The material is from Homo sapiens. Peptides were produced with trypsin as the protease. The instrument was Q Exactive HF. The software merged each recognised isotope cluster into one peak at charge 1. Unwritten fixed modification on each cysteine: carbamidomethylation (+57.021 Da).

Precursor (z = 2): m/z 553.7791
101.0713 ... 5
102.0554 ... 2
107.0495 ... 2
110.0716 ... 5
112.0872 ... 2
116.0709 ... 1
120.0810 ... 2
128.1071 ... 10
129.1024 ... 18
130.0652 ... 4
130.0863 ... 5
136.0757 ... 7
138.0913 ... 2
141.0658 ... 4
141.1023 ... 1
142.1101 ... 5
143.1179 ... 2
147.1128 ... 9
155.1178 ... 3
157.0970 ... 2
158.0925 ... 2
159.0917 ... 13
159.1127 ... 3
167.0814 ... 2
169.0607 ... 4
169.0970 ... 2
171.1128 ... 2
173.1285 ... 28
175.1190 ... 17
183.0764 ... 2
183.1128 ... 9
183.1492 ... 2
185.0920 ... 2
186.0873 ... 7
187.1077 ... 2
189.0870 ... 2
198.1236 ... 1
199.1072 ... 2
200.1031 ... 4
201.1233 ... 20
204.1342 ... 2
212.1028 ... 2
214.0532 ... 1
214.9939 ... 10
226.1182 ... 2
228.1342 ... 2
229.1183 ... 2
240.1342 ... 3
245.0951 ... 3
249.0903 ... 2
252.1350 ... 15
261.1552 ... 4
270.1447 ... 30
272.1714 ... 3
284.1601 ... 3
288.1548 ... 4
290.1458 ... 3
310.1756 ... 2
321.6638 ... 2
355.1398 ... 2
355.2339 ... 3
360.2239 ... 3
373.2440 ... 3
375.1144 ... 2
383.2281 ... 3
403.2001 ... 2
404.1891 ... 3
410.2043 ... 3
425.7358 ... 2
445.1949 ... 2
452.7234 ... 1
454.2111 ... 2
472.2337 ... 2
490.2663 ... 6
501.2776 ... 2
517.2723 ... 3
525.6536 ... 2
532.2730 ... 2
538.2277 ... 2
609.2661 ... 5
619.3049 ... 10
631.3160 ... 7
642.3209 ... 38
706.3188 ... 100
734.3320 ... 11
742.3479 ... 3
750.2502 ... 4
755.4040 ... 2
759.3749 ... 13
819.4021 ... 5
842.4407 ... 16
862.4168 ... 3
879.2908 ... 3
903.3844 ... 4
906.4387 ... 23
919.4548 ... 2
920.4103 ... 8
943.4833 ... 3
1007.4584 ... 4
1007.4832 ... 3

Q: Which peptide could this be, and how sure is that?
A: VTSLPAM[Oxidation]TDR
Certainty: near certain, 99%

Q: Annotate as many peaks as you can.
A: imm(R-NH3) 112.09, int. PA-CO 141.10, y1-NH3+ 158.09, int. PA 169.10, a2+ 173.13, y1+ 175.12, b2-H2O+ 183.11, int. TS 189.09, b2+ 201.12, int. M[Oxidation]T 249.09, b3-H2O+ 270.14, b3+ 288.15, y2+ 290.15, b4-H2O+ 383.23, y7++ 410.20, y4+ 538.23, y5+ 609.27, y6-CH4SO+ 642.32, y6+ 706.32, y7-CH4SO+ 755.40, y7+ 819.40, y8-CH4SO+ 842.44, y8+ 906.44, y9-CH4SO+ 943.48, y9+ 1007.48